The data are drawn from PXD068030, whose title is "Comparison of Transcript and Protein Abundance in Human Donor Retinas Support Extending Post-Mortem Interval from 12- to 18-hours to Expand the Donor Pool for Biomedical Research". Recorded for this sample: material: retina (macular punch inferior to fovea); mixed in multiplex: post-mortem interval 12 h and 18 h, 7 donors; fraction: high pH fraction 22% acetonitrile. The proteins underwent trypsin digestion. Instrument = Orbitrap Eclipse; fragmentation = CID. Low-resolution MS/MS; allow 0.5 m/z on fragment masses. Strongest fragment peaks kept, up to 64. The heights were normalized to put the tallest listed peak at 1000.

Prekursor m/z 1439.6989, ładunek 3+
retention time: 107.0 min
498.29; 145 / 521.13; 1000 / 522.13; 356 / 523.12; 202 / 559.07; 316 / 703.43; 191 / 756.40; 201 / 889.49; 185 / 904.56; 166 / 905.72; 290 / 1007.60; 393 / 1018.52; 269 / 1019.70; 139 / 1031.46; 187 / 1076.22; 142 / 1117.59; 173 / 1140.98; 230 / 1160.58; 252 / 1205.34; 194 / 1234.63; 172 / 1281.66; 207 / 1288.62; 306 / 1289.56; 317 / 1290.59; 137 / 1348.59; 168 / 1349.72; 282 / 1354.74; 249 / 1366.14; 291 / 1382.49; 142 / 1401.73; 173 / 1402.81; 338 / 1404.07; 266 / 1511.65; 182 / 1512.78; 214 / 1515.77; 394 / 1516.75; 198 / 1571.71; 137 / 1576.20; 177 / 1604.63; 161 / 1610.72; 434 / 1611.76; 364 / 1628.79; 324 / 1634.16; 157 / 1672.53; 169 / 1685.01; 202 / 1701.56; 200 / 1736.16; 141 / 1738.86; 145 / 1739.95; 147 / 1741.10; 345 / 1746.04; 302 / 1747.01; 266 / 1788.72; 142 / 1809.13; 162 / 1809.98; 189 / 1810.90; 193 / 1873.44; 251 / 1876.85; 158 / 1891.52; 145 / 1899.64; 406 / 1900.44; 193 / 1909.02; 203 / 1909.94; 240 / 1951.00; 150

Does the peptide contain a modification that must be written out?
Reportable modification: yes; a TMTpro tag on the N-terminus and carbamidomethylation on C21.

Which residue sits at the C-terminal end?
Arginine (R)

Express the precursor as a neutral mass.
M = (m/z − 1.00728) × 3 = 4316.075 Da.

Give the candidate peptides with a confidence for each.
(tmtpro)-LGEVSVESENYVQAVEEFQSC(cam)LNLQEQYLEAHDR
How sure: 90%
Alternatives: -

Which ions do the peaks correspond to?
498.29 y4+; 703.43 b4+; 756.40 b11++; 889.49 b6+; 1018.52 b7+; 1019.70 b7+ isotope; 1031.46 y8+; 1076.22 y17++; 1140.98 y18++; 1160.58 y9+; 1205.34 y19++; 1234.63 b9+; 1288.62 y10+; 1348.59 b10+; 1401.73 y11+; 1404.07 y23++; 1511.65 b11+; 1512.78 b11+ isotope; 1515.77 y12+; 1516.75 y12+ isotope; 1610.72 b12+; 1611.76 b12+ isotope; 1628.79 y13+; 1738.86 b13+; 1739.95 b13+ isotope; 1788.72 y14+; 1909.02 b15+; 1909.94 b15+ isotope

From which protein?
Nuclear autoantigenic sperm protein (NASP, P49321), residues 548 to 581.

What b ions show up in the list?
b4, b6, b7, b9, b10, b11, b12, b13 and b15.

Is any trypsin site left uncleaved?
Missed sites: 0.